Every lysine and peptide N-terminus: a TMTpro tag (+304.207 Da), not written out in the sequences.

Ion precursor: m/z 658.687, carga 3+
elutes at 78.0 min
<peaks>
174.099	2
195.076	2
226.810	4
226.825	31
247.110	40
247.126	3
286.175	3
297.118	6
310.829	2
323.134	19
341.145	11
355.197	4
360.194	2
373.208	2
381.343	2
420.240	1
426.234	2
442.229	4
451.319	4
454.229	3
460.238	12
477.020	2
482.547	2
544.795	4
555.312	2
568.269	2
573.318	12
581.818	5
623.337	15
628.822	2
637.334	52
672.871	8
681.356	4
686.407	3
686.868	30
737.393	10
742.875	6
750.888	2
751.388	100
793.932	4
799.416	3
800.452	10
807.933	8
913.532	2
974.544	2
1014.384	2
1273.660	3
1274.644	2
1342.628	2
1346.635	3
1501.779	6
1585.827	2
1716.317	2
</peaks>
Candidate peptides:
1. DRPMAVNGQVEILPM: very high
Modified residues: only the fixed ones
Elemental formula: C79[13C]7H145N21[15N]2O25S2
Monoisotopic mass: 1973.0399 Da
Matched intensity: 55%
Bonds covered: 8 of 14
Measured neutral mass: 1973.039 Da
Termini: one end was not made by the enzyme
Peak assignments: 247.110 [y2]; 360.194 [y3]; 420.240 [b1]; 974.544 [b6]; 544.795 [b7^2]; 1273.660 [b9]; 637.334 [b9^2]; 686.868 [b10^2]; 1501.779 [b11]; 751.388 [b11^2]; 807.933 [b12^2]; 628.822 [b9-17^2]; 742.875 [b11-17^2]; 799.416 [b12-17^2]

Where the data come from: Enzymatic digestion was performed using trypsin. Instrument used: Orbitrap Fusion Lumos.